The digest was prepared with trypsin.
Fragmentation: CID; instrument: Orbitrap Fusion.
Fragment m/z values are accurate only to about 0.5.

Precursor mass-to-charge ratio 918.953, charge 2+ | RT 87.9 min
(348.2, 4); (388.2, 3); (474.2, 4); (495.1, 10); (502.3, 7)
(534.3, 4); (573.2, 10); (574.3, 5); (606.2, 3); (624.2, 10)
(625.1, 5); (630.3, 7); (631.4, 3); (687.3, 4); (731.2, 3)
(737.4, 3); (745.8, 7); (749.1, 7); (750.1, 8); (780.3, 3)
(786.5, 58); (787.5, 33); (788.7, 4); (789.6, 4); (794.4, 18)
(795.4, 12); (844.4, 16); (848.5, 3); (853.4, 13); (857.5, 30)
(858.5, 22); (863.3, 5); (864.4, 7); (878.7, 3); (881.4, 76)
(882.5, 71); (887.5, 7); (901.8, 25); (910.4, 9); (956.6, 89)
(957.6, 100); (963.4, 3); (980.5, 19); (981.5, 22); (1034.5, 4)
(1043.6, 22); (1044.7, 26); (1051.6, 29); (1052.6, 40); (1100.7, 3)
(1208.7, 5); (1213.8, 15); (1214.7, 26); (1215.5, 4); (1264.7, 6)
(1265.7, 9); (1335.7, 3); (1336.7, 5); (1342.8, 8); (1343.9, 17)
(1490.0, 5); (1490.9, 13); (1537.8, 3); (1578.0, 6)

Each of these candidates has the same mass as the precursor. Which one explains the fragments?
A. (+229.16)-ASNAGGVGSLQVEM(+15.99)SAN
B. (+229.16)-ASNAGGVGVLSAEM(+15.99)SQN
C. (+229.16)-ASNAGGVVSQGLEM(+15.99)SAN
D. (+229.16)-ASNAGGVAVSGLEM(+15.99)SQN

D, which is (+229.16)-ASNAGGVAVSGLEM(+15.99)SQN. Matches among the b and y ions: 11 for A, 15 for B, 11 for C and 23 for D.

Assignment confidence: confident
Marked peaks: {"348.2": "y3", "388.2": "b2", "474.2": "a3", "495.1": "y4", "502.3": "b3", "573.2": "b4", "574.3": "b4 isotope", "606.2": "y5-H2O", "624.2": "y5", "625.1": "y5 isotope", "630.3": "b5", "631.4": "b5 isotope", "687.3": "b6", "737.4": "y6", "786.5": "b7", "787.5": "b7 isotope", "794.4": "y7", "857.5": "b8", "864.4": "y8-NH3", "881.4": "y8", "956.6": "b9", "963.4": "y9-NH3", "980.5": "y9", "1034.5": "y10-NH3", "1043.6": "b10", "1051.6": "y10", "1100.7": "b11", "1213.8": "b12", "1264.7": "y13", "1335.7": "y14", "1342.8": "b13"}